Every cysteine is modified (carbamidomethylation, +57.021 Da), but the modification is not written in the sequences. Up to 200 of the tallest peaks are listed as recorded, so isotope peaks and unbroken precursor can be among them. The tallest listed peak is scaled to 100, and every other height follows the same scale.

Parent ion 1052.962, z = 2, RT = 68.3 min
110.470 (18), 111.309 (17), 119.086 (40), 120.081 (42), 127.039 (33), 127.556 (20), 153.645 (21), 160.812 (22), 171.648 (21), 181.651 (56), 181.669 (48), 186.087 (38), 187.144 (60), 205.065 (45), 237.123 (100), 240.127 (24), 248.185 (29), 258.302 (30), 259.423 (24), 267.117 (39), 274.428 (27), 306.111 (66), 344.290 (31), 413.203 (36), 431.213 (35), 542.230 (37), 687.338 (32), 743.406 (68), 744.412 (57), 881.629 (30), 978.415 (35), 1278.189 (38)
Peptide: TISEAGQAM[Oxidation]ASTEGNVTGM[Oxidation]FA (low)
Peaks accounted for: 120.081 immonium F; 187.144 a2; 237.123 y2; 306.111 int M[Oxidation]AS; 413.203 b4-H2O; 431.213 b4; 542.230 y5; 687.338 b7

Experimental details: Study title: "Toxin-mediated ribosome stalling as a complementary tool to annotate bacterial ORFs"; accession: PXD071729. This one is from Mycobacterium tuberculosis H37Rv. Enzyme used for proteolysis: trypsin. Data were collected on Orbitrap Eclipse.